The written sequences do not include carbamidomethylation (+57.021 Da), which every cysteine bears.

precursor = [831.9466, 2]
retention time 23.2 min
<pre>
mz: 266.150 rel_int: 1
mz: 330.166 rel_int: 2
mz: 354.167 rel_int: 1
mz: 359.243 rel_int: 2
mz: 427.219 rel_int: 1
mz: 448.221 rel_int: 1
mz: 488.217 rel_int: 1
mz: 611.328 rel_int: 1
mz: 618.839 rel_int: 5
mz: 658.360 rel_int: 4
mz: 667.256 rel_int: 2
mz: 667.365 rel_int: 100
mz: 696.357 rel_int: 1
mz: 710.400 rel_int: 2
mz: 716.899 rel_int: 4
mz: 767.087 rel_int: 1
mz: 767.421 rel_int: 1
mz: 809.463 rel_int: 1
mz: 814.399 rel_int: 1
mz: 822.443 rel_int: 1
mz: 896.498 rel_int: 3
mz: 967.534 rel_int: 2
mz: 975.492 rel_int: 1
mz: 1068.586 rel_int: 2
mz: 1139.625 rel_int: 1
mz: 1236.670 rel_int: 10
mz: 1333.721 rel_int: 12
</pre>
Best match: TEVPPATASVVHDLAR
Posterior probability: 99%
Not ruled out: none
PTMs: none | Formula: C72H119N21O24 | Calculated mass: 1661.8737 Da | Precursor mass error: +3.0 ppm | Explained intensity: 93% | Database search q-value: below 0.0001 | Protein: 1,4-alpha-glucan branching enzyme GlgB (glgB, Q1D654) | Location: 213-228
Assignments: 266.150: int(PPA), 330.166: b3, 359.243: y3, 427.219: b4, 611.328: y5, 618.839: y12++, 658.360: y13-H2O++, 667.365: y13++, 696.357: b7, 710.400: y6, 716.899: y14++, 809.463: y7, 896.498: y8, 967.534: y9, 1068.586: y10, 1139.625: y11, 1236.670: y12, 1333.721: y13

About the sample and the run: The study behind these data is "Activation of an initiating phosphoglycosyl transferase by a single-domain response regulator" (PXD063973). Taxon: Myxococcus xanthus DK 1622. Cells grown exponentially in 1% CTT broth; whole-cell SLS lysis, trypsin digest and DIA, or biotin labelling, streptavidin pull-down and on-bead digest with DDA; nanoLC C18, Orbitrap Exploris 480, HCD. Recorded for this sample: strain: DK1622 background; material: cells. The proteins underwent trypsin digestion. Fragmentation: HCD; instrument: Orbitrap Exploris 480.